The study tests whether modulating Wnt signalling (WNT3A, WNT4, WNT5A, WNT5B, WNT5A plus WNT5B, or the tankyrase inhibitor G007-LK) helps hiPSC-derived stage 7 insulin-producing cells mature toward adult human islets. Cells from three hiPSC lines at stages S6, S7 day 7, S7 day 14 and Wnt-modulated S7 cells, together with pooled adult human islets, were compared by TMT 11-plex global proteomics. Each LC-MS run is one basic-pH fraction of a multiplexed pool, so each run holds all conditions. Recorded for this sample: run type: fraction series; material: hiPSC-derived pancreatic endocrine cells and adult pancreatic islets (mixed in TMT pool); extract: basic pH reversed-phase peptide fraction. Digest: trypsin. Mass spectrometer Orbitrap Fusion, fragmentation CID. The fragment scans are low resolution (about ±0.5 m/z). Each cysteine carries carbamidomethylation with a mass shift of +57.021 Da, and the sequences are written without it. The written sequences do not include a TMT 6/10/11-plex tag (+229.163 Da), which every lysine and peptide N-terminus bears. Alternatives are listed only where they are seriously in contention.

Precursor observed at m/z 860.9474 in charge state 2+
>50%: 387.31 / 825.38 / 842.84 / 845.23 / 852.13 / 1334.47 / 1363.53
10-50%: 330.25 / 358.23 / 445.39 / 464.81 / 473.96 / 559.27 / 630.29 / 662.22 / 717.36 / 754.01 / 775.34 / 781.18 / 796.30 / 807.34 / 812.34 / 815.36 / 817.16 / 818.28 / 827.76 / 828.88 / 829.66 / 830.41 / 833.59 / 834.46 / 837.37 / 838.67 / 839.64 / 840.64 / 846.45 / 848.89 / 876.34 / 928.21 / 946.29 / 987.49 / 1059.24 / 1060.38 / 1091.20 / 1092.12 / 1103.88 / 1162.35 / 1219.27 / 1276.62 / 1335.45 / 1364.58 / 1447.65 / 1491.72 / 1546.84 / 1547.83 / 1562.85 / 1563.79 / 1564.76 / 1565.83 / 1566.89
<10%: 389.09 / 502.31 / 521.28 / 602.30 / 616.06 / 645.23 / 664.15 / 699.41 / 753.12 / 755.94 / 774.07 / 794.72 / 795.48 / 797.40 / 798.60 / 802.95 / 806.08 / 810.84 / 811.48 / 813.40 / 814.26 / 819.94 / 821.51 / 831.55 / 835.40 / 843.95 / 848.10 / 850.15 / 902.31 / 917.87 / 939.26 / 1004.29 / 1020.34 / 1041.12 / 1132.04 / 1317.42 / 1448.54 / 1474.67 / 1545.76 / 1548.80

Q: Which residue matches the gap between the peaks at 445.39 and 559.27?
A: A difference of 113.88 is observed; it matches asparagine (N), residue mass 114.04.

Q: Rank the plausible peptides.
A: QSNASQTLCDIVR, probability 0.99

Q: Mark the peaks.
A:
330.25 → a1
358.23 → b1
387.31 → y3
445.39 → b2
502.31 → y4
559.27 → b3
602.30 → a4
630.29 → b4
645.23 → y5-17
662.22 → y5
699.41 → b5-18
717.36 → b5
775.34 → y6
845.23 → b6
852.13 → p-18^2
876.34 → y7
946.29 → b7
987.49 → y8-17
1004.29 → y8
1091.20 → y9
1092.12 → y9 13C
1162.35 → y10
1276.62 → y11
1317.42 → b10-17
1334.47 → b10
1335.45 → b10 13C
1363.53 → y12
1364.58 → y12 13C
1447.65 → b11
1448.54 → b11 13C
1546.84 → b12
1547.83 → b12 13C

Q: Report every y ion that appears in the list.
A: y3, y4, y5, y6, y7, y8, y9, y10, y11 and y12.

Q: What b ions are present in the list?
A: b1, b2, b3, b4, b5, b6, b7, b10, b11 and b12.

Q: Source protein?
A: Serine/threonine-protein phosphatase 6 regulatory subunit 2 (PPP6R2, O75170), residues 208 to 220.